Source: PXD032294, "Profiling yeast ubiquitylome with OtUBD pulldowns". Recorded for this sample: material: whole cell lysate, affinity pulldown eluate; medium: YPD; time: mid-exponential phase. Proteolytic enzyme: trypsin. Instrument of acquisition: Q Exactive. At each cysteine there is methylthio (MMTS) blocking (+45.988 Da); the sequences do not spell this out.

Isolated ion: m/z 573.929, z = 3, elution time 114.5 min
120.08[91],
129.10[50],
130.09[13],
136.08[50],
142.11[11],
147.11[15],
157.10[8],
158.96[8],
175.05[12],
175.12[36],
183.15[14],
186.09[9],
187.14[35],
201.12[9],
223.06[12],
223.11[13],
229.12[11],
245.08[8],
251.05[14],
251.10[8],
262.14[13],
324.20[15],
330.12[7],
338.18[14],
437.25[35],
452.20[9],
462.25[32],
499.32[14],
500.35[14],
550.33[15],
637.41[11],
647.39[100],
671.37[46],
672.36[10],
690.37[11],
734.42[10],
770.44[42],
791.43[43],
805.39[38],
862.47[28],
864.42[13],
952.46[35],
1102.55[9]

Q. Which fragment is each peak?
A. y1 (175.12), y2 (338.18), y3 (437.25), y4 (550.33), y5 (647.39), y5(2+) (324.20), y6 (734.42), y7 (791.43), y8 (862.47), b2 (251.05), y10-H2O (1102.55), a2 (223.06), imm(Y) (136.08)

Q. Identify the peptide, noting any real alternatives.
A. TCSYVEEAGSPLVYR
Certainty: almost certain, 99%